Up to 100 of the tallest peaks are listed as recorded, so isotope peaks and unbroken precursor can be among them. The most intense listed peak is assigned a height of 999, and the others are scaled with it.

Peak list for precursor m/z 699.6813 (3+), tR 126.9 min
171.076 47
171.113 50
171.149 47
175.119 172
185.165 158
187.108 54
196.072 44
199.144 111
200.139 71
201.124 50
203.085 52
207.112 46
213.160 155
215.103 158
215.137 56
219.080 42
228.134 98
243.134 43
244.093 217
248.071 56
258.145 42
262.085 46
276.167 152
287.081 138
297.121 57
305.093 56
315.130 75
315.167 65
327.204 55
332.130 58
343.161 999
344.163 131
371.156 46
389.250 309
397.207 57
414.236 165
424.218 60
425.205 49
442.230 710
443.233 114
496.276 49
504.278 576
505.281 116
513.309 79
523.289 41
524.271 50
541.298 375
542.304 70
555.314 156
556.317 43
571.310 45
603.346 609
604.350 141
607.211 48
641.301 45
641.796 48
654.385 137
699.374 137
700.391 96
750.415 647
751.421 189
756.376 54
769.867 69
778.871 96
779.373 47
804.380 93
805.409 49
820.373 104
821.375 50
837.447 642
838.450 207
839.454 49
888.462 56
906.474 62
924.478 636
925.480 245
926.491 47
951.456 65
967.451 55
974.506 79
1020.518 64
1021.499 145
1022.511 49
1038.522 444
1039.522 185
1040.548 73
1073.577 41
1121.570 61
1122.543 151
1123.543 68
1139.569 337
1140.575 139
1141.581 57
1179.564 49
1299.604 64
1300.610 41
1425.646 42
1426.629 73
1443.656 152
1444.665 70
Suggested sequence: VDQVVIGSC(cam)TNSSFVDLTR, near certain, 99%
Mods: carbamidomethylation on C9
Precursor mass error: +0.6 ppm
Intensity explained: 84%
Cleavages seen: 16 of 18
Stretches of unproven order: V1-D2, G7-S8
Peak identities:
int. IG 171.11
int. VV-CO 171.15
y1 175.12
int. VI-CO 185.17
a2 187.11
int. VV 199.14
int. QV-CO 200.14
int. VI 213.16
b2 215.10
int. LT 215.14
int. QV 228.13
int. DQ 244.09
int. SC(cam) 248.07
int. IGS 258.15
int. C(cam)T 262.09
y2 276.17
int. GSC(cam)-H2O 287.08
int. GSC(cam) 305.09
a3 315.17
int. QVV 327.20
b3 343.16
b3 13C 344.16
y3 389.25
a4 414.24
b4-H2O 424.22
b4-NH3 425.21
b4 442.23
b4 13C 443.23
y4 504.28
y4 13C 505.28
b5-H2O 523.29
b5-NH3 524.27
b5 541.30
b5 13C 542.30
y5 603.35
y5 13C 604.35
y11-H2O^2 641.30
y11-NH3^2 641.80
b6 654.39
y6 750.42
y6 13C 751.42
y14-H2O^2 769.87
y14^2 778.87
y14^2 13C 779.37
y7 837.45
y7 13C 838.45
y7 13C2 839.45
y8-H2O 906.47
y8 924.48
y8 13C 925.48
y8 13C2 926.49
y9-H2O 1020.52
y9-NH3 1021.50
y9 1038.52
y9 13C 1039.52
y10-NH3 1122.54
y10-NH3 13C 1123.54
y10 1139.57
y10 13C 1140.58
y10 13C2 1141.58
y11 1299.60
y11 13C 1300.61
y13-H2O 1425.65
y13-NH3 1426.63
y13 1443.66
y13 13C 1444.67

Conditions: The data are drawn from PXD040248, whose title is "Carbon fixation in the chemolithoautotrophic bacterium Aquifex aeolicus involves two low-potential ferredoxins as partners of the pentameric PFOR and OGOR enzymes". The sample derives from Aquifex aeolicus. Recorded for this sample: strain: VF5; material: cells; medium: SME mineral medium with thiosulfate under H2/CO2; time: late exponential phase; extract: total protein extract (5% SDS), S-Trap digestion. Digestion was done with trypsin. Run on Q Exactive, fragmented with HCD.